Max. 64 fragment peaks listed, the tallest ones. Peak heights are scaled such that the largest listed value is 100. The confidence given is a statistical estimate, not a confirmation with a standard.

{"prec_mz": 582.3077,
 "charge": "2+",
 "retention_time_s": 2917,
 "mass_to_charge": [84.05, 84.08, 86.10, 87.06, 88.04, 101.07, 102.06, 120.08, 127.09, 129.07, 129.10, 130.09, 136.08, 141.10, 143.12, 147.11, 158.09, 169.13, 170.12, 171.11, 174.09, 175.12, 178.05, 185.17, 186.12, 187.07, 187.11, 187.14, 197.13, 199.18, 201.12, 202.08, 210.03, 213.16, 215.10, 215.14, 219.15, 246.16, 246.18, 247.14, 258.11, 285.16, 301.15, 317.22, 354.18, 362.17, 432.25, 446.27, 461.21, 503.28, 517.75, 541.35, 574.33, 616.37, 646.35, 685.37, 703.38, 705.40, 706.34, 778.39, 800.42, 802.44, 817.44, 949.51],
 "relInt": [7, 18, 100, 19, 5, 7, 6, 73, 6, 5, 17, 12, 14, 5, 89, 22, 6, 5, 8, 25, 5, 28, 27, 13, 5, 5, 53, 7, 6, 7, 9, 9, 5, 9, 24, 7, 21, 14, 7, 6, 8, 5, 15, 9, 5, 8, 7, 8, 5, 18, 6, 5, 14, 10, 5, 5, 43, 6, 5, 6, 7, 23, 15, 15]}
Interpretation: DVFVEQTVAR
Estimated confidence: confident
Mods: none
Mass error: +2.2 ppm
Bonds covered: 7 of 9
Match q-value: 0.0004
Fragment ions: y1 (175.12), y2 (246.16), y4 (446.27), y5 (574.33), y6 (703.38), y7 (802.44), y8 (949.51), b2 (215.10), b3 (362.17), y1-17 (158.09), y6-18 (685.37), a1 (88.04), a2 (187.11), imm. E-18 (84.05), imm. Q (101.07), imm. E (102.06), imm. F (120.08)

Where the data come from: The origin of the sample is Mycolicibacterium smegmatis MC2 155. Experimental condition: strain: MC2155; treatment: anti-FLAG co-immunoprecipitation. Proteins were subjected to digestion with trypsin. Instrument for these spectra: Q Exactive.